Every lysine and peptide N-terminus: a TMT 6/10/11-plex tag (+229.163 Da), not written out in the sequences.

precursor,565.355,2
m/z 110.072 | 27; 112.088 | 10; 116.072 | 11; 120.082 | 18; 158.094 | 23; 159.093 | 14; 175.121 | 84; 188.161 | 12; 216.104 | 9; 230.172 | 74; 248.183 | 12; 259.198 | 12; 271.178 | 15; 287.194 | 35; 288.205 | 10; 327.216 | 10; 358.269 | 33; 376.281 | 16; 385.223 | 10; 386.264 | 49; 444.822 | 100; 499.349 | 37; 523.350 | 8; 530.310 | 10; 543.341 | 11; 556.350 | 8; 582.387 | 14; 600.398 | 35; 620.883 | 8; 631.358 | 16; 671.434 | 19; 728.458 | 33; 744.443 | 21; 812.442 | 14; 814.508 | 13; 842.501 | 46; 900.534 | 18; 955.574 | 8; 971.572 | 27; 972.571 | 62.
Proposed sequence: GVLTAGNIR (99%)
Modifications: only the fixed ones; Chemical formula: C46[13C]4H89N14[15N]O14; Monoisotopic mass: 1128.6818 Da; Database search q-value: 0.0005; Order not shown by the fragments: none
Assignments: 175.121 -> y1 | 230.172 -> cleaved tag | 386.264 -> b2 | 842.501 -> b7 | 499.349 -> b3 | 287.194 -> b1 | 600.398 -> b4 | 358.269 -> a2 | 728.458 -> b6 | 158.094 -> y1-NH3 | 744.443 -> y7 | 671.434 -> b5 | 631.358 -> y6 | 271.178 -> y2-NH3 | 582.387 -> b4-H2O | 814.508 -> a7 | 259.198 -> a1 | 288.205 -> y2 | 385.223 -> y3-NH3 | 530.310 -> y5 | 112.088 -> immonium R-NH3 | 556.350 -> precursor-H2O++

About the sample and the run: TMT-labelled peptides; LC-MS/MS with Top10 HCD, isolation window 2, stepped collision energy 45, 60 min gradient. Digestion protease: trypsin. MS/MS fragmentation: HCD.